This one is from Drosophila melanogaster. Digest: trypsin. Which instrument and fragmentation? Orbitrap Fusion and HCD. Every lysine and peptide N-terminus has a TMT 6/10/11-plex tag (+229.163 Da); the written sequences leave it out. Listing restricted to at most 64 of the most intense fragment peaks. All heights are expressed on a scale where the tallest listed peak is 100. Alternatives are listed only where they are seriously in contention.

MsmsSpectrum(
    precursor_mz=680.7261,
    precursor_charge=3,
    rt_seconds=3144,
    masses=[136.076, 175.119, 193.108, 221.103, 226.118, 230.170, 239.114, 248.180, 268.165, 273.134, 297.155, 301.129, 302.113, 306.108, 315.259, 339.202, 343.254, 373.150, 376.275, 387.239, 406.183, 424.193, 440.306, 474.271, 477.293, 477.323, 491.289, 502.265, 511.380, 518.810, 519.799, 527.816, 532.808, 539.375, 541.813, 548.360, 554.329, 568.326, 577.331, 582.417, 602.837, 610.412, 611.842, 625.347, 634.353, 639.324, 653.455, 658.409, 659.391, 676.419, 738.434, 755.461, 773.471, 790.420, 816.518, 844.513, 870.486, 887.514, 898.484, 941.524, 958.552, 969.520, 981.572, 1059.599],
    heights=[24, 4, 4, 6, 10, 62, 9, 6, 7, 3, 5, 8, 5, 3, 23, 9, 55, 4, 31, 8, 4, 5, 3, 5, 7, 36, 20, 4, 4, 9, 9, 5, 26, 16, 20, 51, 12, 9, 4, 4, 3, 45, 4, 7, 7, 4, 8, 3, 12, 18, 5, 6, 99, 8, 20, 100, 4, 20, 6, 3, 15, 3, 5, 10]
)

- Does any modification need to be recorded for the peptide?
  No, nothing to report.

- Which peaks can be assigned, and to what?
  844.513 b6, 773.471 y5, 230.170 whole tag, 343.254 b1, 548.360 y3, 610.412 b4, 477.323 y2, 376.275 y1, 532.808 b8-H2O++, 136.076 Y immonium, 315.259 a1, 816.518 a6, 491.289 b7++, 541.813 b8++, 887.514 y6, 676.419 y4, 539.375 b3, 958.552 y7, 659.391 y4-NH3, 1059.599 y8, 226.118 int(PQ), 239.114 int(HT), 339.202 int(PVAA), 568.326 b9-H2O++, 387.239 y5++, 301.129 int(YH), 634.353 b10++, 625.347 b10-H2O++, 268.165 int(PVA), 755.461 y5-H2O, 221.103 int(HT-H2O), 981.572 b7, 297.155 int(PQA), 424.193 int(HTAN), 502.265 int(PVAAY), 582.417 a4, 639.324 int(PVAAYH), 870.486 y6-NH3, 511.380 a3, 577.331 b9++, 273.134 int(YH-CO), 941.524 y7-NH3, 440.306 b2, 658.409 y4-H2O

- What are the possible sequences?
  LPVAAYHTANPQATK
Confidence: 0.99

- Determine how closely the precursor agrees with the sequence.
  The calculated value is m/z 680.7263, and the resulting error is -0.2 ppm.

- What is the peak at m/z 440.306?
  The peak at m/z 440.306 belongs to b2, i.e. the first 2 residues (LP), charge 1+.

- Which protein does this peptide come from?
  Protein MBD-R2 (MBD-R2, Q9VGA4), residues 987 to 1001.